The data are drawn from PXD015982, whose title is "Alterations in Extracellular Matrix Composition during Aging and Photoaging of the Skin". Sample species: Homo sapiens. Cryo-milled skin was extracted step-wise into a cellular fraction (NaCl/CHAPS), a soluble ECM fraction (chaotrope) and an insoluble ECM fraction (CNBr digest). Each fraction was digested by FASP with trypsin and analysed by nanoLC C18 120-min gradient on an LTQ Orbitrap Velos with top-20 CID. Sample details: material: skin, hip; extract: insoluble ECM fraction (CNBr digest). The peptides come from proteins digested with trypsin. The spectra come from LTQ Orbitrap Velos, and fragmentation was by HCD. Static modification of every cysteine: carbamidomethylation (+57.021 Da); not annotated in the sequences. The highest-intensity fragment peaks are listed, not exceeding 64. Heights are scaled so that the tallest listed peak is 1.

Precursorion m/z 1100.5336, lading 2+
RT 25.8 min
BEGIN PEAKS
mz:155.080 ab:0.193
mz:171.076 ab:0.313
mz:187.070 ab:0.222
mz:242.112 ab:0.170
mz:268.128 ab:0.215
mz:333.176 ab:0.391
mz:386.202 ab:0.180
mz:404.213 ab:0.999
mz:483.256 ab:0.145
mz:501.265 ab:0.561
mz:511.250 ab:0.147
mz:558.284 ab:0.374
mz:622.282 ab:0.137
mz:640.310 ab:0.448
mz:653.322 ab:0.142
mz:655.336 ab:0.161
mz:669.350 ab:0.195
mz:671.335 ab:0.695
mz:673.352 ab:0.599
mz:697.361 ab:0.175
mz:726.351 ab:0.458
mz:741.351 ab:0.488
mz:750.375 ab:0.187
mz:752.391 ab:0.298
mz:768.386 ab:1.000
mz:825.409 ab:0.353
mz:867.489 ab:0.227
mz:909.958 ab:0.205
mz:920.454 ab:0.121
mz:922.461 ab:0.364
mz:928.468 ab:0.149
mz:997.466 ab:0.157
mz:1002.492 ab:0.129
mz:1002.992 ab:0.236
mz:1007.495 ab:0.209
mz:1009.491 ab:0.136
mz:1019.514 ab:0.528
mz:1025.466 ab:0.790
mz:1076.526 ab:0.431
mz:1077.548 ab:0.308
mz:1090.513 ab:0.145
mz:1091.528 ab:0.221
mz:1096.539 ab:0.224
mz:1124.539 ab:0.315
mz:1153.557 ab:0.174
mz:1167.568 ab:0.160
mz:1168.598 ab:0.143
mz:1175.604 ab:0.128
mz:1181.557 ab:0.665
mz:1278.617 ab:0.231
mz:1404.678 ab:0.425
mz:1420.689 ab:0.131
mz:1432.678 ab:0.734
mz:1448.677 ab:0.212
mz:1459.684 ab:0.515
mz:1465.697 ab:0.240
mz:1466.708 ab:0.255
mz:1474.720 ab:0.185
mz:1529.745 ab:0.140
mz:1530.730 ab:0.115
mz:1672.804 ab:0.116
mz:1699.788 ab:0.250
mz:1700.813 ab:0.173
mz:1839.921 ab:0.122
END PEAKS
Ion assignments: 333.176 = y3, 404.213 = y4, 501.265 = y5, 558.284 = y6, 671.335 = y7, 768.386 = y8, 825.409 = y9, 922.461 = y10, 1019.514 = y11, 1076.526 = y12, 1175.604 = y13, 1474.720 = y16, 928.468 = y20^2+, 1007.495 = y22^2+, 187.070 = b2, 726.351 = b8, 1025.466 = b11, 1124.539 = b12, 1181.557 = b13, 1278.617 = b14, 1432.678 = b16, 1529.745 = b17, 1699.788 = b19, 386.202 = y4-H2O, 483.256 = y5-H2O, 653.322 = y7-H2O, 750.375 = y8-H2O, 1002.492 = y11-NH3, 997.466 = a11, 1096.539 = a12, 1153.557 = a13, 1404.678 = a16, 1091.528 = parent-H2O^2+, 155.080 = internal GP, 171.076 = internal P[Oxidation]G, 268.128 = internal GPP[Oxidation]
Proposed peptide: GETGPAGRP[Oxidation]GEVGPPGPP[Oxidation]GPAGEK (moderate)